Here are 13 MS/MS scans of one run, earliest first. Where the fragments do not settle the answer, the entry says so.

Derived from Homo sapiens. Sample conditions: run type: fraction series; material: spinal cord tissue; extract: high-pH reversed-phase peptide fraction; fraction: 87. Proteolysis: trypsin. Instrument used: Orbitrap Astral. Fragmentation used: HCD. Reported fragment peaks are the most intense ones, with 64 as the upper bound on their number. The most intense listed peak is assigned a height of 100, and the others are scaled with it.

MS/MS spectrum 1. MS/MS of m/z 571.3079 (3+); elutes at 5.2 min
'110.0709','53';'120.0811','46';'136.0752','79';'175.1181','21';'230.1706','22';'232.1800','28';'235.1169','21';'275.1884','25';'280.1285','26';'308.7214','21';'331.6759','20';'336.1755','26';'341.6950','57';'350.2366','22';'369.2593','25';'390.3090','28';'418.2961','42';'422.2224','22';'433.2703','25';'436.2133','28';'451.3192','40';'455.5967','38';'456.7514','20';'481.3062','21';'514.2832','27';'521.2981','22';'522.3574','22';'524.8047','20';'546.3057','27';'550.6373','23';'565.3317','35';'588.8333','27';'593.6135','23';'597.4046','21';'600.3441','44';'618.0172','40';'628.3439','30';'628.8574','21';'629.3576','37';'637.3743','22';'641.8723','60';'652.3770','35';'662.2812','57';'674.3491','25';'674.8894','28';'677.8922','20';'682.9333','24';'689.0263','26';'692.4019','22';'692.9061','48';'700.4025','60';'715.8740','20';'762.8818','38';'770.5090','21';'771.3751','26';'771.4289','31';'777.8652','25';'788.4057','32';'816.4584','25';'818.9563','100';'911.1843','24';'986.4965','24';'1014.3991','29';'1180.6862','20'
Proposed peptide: no confident match

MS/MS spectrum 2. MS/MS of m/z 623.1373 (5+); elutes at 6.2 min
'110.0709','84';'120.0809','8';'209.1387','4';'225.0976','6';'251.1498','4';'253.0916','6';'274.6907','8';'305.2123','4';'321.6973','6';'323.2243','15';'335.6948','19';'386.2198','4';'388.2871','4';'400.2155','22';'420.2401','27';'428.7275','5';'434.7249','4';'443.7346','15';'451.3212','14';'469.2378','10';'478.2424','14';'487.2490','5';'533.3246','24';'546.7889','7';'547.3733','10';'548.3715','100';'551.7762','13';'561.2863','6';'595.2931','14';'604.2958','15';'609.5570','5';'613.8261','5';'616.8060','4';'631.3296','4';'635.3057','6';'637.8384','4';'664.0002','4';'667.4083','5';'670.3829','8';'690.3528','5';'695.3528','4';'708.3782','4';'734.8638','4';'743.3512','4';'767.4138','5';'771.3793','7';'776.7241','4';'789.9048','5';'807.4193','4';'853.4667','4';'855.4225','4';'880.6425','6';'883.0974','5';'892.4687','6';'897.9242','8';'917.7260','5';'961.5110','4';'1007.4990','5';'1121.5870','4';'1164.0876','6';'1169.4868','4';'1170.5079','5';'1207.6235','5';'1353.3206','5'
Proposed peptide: unassigned

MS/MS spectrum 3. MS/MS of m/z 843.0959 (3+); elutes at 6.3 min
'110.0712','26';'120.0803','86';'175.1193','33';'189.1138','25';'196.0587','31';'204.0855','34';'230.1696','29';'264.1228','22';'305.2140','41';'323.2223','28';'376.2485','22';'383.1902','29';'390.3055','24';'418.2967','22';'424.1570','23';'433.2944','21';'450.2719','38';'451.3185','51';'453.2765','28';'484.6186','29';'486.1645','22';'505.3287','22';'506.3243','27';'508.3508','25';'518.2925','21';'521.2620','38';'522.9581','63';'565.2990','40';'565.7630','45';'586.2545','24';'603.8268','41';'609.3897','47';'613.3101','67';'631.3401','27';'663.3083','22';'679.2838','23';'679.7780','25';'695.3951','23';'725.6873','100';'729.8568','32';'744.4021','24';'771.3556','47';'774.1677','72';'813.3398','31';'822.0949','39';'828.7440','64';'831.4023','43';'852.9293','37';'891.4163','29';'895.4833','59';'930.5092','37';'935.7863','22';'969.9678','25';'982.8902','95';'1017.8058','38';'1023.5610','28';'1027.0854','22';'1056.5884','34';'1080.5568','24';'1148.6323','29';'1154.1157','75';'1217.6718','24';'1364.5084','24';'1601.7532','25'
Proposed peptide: (tmtpro)-IM(ox)LFTNEDNPHGNDSAK(tmtpro) - 0.55
Interpreted peaks: imm(H) (110.0712); imm(F) (120.0803); cleaved tag (305.2140); a1 (390.3055); b1 (418.2967); internal-HGND (424.1570); y1 (451.3185); y2-17 (505.3287); y8^2+ (565.2990); y3 (609.3897); y9-18^2+ (613.3101); y6 (895.4833); b6-17 (1023.5610); y12 (1601.7532)

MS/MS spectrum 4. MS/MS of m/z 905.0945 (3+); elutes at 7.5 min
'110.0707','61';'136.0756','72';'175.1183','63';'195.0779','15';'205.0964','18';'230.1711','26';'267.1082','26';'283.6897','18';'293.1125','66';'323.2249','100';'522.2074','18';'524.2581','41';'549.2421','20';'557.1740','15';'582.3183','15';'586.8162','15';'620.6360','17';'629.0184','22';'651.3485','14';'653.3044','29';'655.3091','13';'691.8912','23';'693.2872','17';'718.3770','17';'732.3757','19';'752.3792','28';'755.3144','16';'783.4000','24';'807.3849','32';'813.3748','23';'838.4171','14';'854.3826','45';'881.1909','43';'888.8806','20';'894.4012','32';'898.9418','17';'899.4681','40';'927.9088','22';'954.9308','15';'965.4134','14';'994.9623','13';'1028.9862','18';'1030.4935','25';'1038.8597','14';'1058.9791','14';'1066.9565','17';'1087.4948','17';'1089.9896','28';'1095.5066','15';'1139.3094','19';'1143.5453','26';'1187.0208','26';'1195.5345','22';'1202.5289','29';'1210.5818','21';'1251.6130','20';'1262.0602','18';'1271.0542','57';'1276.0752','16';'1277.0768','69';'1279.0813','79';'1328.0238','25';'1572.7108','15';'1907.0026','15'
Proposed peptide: no peptide assigned

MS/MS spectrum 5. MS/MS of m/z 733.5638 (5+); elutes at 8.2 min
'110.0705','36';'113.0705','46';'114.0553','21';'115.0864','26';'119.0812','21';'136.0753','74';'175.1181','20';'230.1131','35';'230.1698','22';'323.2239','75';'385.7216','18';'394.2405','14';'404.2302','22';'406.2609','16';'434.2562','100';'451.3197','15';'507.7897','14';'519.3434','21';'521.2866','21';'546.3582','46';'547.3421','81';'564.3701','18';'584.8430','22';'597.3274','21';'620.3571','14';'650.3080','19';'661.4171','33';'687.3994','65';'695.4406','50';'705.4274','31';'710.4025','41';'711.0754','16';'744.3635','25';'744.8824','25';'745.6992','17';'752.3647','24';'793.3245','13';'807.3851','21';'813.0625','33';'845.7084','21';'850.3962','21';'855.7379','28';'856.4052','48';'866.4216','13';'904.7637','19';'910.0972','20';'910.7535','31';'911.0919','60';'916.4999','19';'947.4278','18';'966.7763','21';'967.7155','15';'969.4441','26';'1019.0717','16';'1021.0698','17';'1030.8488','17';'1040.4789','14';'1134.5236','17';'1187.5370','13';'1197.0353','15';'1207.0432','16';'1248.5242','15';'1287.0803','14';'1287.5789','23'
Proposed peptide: no peptide assigned

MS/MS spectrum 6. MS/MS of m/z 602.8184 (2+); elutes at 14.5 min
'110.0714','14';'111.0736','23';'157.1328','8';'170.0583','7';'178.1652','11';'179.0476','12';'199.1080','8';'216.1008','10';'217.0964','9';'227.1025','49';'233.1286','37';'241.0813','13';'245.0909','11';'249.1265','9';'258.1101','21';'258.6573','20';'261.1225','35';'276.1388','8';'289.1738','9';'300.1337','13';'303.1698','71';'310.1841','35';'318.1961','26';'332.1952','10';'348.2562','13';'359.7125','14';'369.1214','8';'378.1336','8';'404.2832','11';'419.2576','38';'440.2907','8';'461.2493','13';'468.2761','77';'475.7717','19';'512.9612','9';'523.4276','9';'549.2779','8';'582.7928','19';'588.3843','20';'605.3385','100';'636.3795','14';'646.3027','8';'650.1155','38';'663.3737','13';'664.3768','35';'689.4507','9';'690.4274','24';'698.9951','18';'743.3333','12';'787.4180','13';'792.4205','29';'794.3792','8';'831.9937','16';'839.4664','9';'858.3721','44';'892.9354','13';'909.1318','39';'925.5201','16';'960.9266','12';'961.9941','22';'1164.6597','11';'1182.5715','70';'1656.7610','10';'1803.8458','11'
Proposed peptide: unassigned

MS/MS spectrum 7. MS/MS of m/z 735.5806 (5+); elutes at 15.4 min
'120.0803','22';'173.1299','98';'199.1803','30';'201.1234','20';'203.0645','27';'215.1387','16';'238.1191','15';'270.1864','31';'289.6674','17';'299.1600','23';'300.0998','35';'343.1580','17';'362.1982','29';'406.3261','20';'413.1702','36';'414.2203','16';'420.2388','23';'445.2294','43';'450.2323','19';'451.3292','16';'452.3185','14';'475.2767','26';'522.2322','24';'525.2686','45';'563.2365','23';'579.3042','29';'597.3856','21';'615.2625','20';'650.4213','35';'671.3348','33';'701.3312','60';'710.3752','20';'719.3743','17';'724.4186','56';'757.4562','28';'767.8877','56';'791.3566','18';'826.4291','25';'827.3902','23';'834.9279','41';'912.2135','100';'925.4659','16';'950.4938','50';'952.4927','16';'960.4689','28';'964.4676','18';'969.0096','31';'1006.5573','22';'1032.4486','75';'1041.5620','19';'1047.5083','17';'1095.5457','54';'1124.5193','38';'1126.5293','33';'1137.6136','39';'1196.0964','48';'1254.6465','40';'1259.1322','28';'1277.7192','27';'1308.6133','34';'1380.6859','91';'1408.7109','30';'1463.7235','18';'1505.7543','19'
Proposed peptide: no reliable match

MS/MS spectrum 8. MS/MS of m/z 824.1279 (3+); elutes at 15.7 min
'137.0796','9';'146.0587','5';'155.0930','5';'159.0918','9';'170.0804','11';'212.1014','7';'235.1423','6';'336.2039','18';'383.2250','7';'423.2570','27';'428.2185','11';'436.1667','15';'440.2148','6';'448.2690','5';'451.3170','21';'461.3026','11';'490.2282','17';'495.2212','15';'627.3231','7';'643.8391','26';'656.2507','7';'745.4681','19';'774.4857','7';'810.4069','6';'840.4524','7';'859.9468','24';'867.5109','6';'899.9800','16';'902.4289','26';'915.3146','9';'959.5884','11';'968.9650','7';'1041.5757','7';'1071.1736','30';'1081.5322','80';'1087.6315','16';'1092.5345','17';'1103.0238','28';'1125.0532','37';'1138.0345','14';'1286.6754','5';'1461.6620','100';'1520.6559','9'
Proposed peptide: unidentified

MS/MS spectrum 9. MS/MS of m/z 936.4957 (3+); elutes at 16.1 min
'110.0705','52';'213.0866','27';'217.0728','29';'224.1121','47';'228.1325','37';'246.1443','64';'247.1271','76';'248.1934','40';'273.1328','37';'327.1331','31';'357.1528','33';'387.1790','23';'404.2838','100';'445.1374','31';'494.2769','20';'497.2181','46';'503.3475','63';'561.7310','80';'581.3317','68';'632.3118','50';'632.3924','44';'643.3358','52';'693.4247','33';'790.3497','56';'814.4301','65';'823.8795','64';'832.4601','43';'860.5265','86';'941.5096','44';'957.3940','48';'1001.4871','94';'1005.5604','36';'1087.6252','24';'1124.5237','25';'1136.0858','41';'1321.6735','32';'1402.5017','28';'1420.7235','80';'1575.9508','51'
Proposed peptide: (tmtpro)-VVEDLINHYVVVFSVDEEELR - 0.75
Interpreted peaks: imm(H) (110.0705); b1 (404.2838); b2 (503.3475); b3 (632.3924); y6 (790.3497); b7 (1087.6252); y11 (1321.6735); y12 (1420.7235)

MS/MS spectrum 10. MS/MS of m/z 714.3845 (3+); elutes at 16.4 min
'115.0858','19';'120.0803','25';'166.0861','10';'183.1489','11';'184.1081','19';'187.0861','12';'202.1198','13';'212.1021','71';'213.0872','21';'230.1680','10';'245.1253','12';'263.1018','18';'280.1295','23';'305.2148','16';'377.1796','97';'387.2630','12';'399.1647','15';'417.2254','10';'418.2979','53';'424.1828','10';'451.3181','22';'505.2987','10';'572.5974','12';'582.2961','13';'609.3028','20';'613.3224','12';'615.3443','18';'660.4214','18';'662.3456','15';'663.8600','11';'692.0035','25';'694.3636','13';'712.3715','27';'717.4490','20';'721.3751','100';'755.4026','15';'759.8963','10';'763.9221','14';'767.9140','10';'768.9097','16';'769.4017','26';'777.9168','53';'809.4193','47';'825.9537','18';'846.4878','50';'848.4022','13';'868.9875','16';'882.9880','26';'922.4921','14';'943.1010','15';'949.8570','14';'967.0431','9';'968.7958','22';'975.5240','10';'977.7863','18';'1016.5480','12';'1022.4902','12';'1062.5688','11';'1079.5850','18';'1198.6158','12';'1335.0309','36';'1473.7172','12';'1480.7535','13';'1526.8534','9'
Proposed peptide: no reliable match

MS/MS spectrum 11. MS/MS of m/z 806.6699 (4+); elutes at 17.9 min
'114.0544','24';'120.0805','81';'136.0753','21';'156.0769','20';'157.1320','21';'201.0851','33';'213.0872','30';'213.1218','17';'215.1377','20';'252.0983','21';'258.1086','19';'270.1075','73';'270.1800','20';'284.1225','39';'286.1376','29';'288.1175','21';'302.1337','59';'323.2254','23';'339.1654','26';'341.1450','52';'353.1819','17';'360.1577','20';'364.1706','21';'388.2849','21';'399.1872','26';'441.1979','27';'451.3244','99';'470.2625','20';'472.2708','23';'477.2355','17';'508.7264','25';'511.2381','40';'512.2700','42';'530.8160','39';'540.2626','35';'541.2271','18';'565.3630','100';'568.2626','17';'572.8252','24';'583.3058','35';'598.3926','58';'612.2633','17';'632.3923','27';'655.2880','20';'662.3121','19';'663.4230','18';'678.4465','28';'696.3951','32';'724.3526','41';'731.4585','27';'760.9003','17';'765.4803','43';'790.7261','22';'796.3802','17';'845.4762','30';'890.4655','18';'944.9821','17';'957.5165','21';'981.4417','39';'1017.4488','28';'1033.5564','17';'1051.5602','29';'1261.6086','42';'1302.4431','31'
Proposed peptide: (ac)-ASSAEGDEGTVVALAGVLQSGFQELSLNK(tmtpro) - 0.90
Interpreted peaks: b1 (114.0544); imm(F) (120.0805); b2 (201.0851); internal-AEG (258.1086); b3-18 (270.1075); internal-VVA (270.1800); b3 (288.1175); b4-18 (341.1450); y1 (451.3244); y2 (565.3630); y3 (678.4465); y4 (765.4803)

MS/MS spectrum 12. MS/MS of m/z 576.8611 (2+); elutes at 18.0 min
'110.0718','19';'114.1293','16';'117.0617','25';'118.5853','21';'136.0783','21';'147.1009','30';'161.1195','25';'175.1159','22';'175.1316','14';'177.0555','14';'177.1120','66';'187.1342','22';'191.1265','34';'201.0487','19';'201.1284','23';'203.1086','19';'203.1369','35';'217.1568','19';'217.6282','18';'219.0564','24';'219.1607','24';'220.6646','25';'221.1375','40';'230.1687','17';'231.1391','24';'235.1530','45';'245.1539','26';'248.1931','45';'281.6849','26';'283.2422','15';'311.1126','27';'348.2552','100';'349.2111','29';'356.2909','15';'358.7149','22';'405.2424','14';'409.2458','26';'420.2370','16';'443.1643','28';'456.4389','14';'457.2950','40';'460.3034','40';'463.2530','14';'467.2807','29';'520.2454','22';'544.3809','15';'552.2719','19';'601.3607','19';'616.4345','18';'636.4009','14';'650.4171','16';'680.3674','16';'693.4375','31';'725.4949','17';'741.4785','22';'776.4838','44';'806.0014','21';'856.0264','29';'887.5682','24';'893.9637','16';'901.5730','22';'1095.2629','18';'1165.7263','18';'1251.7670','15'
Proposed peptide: none found

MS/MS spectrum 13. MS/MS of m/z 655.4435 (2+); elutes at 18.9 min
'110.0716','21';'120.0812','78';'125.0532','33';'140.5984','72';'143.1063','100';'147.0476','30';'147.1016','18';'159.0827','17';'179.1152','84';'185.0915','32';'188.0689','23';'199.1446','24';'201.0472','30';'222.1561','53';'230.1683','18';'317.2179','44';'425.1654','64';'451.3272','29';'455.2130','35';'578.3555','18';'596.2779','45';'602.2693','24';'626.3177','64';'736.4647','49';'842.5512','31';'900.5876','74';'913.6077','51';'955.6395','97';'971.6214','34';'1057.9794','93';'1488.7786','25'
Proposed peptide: unknown